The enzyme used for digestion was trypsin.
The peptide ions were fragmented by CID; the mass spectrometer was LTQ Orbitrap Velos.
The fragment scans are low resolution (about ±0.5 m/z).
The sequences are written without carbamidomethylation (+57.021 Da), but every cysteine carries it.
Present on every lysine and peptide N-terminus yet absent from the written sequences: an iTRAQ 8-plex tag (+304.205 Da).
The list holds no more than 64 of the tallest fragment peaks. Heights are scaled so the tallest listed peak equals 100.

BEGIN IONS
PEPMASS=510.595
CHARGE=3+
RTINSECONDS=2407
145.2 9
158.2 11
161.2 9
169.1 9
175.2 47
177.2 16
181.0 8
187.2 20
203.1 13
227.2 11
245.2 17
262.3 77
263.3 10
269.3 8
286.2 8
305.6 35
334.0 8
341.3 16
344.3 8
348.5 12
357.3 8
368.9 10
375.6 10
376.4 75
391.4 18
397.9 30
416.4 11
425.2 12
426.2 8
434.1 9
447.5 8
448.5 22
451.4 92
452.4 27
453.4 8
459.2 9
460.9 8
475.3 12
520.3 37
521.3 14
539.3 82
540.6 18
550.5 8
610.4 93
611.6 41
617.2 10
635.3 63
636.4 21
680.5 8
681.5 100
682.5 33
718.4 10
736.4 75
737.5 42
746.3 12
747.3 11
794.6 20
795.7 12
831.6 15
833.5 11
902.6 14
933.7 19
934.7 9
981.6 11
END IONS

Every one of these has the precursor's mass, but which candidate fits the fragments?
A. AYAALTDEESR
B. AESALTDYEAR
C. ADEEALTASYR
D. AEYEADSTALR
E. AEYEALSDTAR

Choice A, AYAALTDEESR.

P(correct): 99%
Peak assignments: 175.2: y1, 262.3: y2, 391.4: y3, 520.3: y4, 635.3: y5, 736.4: y6, 368.9: y6++, 460.9: y8++, 376.4: b1, 539.3: b2, 610.4: b3, 681.5: b4, 794.6: b5, 397.9: b5++, 448.5: b6++, 158.2: y1-NH3, 245.2: y2-NH3, 718.4: y6-H2O, 521.3: y4 13C, 611.6: b3 13C, 636.4: y5 13C, 682.5: b4 13C, 737.5: y6 13C, 795.7: b5 13C